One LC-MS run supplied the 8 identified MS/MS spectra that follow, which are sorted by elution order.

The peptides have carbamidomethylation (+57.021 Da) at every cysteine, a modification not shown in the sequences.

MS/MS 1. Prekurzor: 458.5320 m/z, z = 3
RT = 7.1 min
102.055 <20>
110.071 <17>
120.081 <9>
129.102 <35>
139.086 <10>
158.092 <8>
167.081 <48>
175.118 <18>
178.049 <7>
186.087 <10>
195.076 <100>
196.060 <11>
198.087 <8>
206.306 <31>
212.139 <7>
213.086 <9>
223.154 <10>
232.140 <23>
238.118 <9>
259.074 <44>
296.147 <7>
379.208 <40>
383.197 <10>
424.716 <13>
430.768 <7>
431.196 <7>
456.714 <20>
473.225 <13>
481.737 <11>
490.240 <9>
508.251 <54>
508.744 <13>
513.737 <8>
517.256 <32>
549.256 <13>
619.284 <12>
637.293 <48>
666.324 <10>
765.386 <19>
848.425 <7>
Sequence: EM(ox)ANM(ox)KEEFGR, probability 0.99
Modified residues: oxidation on M2 and oxidation on M5
Ions assigned: 102.06 is a1 | 120.08 is imm F | 158.09 is y1-NH3 | 175.12 is y1 | 186.09 is int AN | 213.09 is b2-CH4SO | 232.14 is y2 | 259.07 is b2-H2O | 379.21 is y3 | 383.20 is y6++ | 424.72 is y7-CH4SO++ | 456.71 is y7++ | 481.74 is y8-CH4SO++ | 490.24 is y4-H2O | 508.25 is y4 | 513.74 is y8++ | 517.26 is y9-CH4SO++ | 549.26 is y9++ | 619.28 is y5-H2O | 637.29 is y5 | 765.39 is y6 | 848.43 is y7-CH4SO

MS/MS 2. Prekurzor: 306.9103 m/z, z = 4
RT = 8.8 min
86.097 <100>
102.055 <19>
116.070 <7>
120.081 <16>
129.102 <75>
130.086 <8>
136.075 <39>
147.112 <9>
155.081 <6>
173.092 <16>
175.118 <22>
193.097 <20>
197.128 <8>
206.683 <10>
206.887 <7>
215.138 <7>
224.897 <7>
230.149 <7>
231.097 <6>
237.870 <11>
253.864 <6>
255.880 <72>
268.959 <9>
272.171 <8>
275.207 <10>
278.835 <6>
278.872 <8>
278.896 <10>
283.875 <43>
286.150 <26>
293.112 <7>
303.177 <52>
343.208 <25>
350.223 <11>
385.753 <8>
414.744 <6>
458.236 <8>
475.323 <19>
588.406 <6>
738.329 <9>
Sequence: TKYETDAIQR, probability 0.90
Modified residues: none
Ions assigned: 86.10 is imm L/I | 102.06 is imm E | 136.08 is imm Y | 175.12 is y1 | 230.15 is b2 | 286.15 is y2-NH3 | 303.18 is y2 | 738.33 is b6

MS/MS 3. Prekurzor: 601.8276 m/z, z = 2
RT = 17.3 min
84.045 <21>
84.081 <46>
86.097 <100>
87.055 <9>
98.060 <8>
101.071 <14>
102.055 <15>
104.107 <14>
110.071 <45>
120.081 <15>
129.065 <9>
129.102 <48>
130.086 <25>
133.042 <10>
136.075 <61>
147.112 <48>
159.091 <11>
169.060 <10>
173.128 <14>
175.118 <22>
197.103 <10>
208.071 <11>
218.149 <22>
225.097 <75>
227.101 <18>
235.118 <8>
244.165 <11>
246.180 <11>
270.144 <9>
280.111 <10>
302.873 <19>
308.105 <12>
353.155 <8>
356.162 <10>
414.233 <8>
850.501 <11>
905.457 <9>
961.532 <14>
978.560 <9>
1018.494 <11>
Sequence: SHQGVYSLLAK, probability 0.90
Modified residues: none
Ions assigned: 84.05 is imm Q-NH3 | 84.08 is imm K-NH3 | 86.10 is imm L/I | 101.07 is imm Q | 110.07 is imm H | 129.10 is y1-H2O | 130.09 is y1-NH3 | 136.08 is imm Y | 147.11 is y1 | 197.10 is a2 | 218.15 is y2 | 225.10 is b2 | 353.16 is b3 | 850.50 is y8 | 961.53 is y9-NH3 | 978.56 is y9

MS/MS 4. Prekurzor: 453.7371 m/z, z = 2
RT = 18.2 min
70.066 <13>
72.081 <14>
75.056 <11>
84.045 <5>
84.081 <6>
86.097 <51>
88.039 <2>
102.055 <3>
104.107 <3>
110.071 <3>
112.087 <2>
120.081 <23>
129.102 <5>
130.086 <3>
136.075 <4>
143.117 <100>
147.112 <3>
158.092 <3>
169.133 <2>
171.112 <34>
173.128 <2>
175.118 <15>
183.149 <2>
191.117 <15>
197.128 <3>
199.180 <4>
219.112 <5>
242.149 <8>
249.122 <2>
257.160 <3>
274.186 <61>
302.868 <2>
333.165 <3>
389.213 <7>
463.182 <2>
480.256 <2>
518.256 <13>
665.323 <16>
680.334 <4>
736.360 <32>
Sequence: GIAFEDVR, probability 0.99
Modified residues: none
Ions assigned: 72.08 is imm V | 84.05 is imm E-H2O | 86.10 is imm L/I | 88.04 is imm D | 102.06 is imm E | 112.09 is imm R-NH3 | 120.08 is imm F | 143.12 is a2 | 158.09 is y1-NH3 | 171.11 is b2 | 175.12 is y1 | 191.12 is int AF-CO | 219.11 is int AF | 242.15 is b3 | 257.16 is y2-NH3 | 274.19 is y2 | 333.17 is y5++ | 389.21 is b4 | 463.18 is int AFED | 518.26 is b5 | 665.32 is y5 | 736.36 is y6

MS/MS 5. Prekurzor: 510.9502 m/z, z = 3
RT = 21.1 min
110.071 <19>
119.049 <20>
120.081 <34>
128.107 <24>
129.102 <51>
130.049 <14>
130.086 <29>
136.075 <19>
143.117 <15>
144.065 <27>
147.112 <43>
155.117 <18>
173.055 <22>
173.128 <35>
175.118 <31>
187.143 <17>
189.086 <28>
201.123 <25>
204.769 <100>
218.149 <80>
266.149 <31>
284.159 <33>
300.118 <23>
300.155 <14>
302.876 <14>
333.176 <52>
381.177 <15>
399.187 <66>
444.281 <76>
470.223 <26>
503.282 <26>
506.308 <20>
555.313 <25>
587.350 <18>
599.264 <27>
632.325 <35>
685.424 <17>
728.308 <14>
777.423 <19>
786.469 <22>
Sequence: DTTVQSLTLQPTVK, probability 0.90
Modified residues: none
Ions assigned: 129.10 is y1-H2O | 130.09 is y1-NH3 | 147.11 is y1 | 189.09 is a2 | 300.12 is b3-H2O | 399.19 is b4-H2O | 444.28 is y4 | 555.31 is y5-NH3 | 685.42 is y6 | 786.47 is y7

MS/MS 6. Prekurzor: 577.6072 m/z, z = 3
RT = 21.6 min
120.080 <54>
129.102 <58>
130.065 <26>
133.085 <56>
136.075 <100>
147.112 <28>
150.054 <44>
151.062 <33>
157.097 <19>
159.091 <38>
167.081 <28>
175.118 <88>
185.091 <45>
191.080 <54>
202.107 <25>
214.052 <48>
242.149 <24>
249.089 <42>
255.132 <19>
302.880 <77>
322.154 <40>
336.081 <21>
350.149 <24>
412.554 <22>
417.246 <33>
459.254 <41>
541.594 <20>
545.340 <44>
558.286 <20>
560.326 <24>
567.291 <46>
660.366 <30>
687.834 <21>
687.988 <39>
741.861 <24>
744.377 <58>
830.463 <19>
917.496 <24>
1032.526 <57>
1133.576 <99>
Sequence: TM(ox)YWTDSGLDKIER, probability 0.99
Modified residues: oxidation on M2
Ions assigned: 136.08 is imm Y | 159.09 is imm W | 175.12 is y1 | 185.09 is b2-CH4SO | 249.09 is b2 | 322.15 is int YW-CO | 350.15 is int YW | 417.25 is y3 | 459.25 is y8++ | 545.34 is y4 | 558.29 is y10-H2O++ | 567.29 is y10++ | 660.37 is y5 | 741.86 is y12++ | 830.46 is y7 | 917.50 is y8 | 1032.53 is y9 | 1133.58 is y10

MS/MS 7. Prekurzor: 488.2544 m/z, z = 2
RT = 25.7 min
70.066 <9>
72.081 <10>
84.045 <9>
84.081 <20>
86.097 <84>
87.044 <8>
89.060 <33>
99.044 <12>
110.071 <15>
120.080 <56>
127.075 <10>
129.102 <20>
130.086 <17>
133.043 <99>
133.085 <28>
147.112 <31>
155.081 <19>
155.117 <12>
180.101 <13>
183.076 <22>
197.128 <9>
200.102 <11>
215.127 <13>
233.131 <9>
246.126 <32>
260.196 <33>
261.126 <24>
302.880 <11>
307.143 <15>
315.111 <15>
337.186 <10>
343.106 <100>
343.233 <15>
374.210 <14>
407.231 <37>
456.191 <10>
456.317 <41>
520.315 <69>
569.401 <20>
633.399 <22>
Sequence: (pyro)-QACILM(ox)IK, probability 0.99
Modified residues: cyclisation to pyroglutamate on the N-terminus and oxidation on M6
Ions assigned: 84.05 is a1 | 84.08 is imm K-NH3 | 86.10 is imm L/I | 129.10 is y1-H2O | 130.09 is y1-NH3 | 133.04 is imm C(cam) | 147.11 is y1 | 155.08 is a2 | 183.08 is b2 | 233.13 is int LM(ox)-CO | 260.20 is y2 | 261.13 is int LM(ox) | 315.11 is a3 | 343.11 is b3 | 343.23 is y3-CH4SO | 374.21 is int ILM(ox) | 407.23 is y3 | 456.19 is b4 | 456.32 is y4-CH4SO | 520.32 is y4 | 569.40 is y5-CH4SO | 633.40 is y5

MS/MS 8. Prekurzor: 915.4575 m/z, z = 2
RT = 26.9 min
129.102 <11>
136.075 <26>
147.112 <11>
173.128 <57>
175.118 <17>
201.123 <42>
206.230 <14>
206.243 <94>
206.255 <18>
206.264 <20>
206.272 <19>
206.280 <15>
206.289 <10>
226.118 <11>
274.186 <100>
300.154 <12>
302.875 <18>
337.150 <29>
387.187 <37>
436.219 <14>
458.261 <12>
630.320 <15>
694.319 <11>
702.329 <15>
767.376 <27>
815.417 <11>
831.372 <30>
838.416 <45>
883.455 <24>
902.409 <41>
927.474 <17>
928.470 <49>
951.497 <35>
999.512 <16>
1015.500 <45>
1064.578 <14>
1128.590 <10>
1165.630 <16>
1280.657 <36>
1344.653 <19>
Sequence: SLADVDTILAHTM(ox)GDVR, probability 0.99
Modified residues: oxidation on M13
Ions assigned: 173.13 is a2 | 175.12 is y1 | 201.12 is b2 | 274.19 is y2 | 300.15 is int LAD | 387.19 is b4 | 630.32 is y6-CH4SO | 694.32 is y6 | 702.33 is b7 | 767.38 is y7-CH4SO | 815.42 is b8 | 831.37 is y7 | 838.42 is y8-CH4SO | 883.46 is prec-CH4SO++ | 902.41 is y8 | 951.50 is y9-CH4SO | 1015.50 is y9 | 1064.58 is y10-CH4SO | 1128.59 is y10 | 1165.63 is y11-CH4SO | 1280.66 is y12-CH4SO | 1344.65 is y12

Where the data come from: The biological material was derived from Mus musculus. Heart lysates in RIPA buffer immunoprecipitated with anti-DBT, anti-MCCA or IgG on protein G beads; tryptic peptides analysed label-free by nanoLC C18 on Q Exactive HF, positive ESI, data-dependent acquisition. Recorded for this sample: treatment: anti-MCCA antibody pull-down. Proteolysis was carried out with trypsin. The technique used to fragment the peptides was HCD.